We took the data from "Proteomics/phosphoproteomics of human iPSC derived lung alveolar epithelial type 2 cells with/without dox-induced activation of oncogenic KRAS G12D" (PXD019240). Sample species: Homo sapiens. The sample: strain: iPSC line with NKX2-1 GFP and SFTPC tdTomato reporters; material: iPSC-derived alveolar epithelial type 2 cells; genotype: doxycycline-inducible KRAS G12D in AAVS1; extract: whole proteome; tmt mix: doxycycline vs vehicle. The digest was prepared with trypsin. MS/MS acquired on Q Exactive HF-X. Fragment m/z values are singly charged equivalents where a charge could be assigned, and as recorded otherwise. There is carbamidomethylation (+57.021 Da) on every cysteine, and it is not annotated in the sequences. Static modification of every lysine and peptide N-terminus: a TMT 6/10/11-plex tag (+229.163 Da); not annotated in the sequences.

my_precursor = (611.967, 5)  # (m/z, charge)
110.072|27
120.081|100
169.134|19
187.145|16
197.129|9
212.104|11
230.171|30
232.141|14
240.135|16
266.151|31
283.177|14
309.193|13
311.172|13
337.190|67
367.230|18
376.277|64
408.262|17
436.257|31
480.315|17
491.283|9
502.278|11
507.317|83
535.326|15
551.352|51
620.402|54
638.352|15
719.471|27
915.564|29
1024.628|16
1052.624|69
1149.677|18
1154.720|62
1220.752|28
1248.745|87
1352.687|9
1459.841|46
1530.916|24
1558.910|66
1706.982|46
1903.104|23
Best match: HLAPPGLHPVPGGVFPVPPAAVVLMK
Confidence in the match: 99%
Lower-ranked matches: nothing close
Chemical formula: C141[13C]8H237N33[15N]2O31S; Intensity explained: 87%; Bonds covered: 14 of 25; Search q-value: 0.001; Protein match: Cleavage stimulation factor subunit 3 (CSTF3, Q12996); Position in protein: 596-621; Observed mass: 3054.799 Da
Fragment assignments:
imm. F	120.081
b10	1248.745
y2	507.317
b8	1052.624
internal-PPAA	337.190
b14	1558.910
y1	376.277
y9	1154.720
y3	620.402
b3	551.352
b13	1459.841
internal-PPAAV	436.257
internal-APP	266.151
cleaved tag	230.171
b7	915.564
a10	1220.752
y4	719.471
imm. H	110.072
a14	1530.916
internal-PV-CO	169.134
b1	367.230
b9	1149.677
b2	480.315
internal-PAA	240.135
a8	1024.628
internal-PPAAVV	535.326
internal-VPGG	311.172
internal-PGG	212.104
internal-PPGLH	502.278
internal-PV	197.129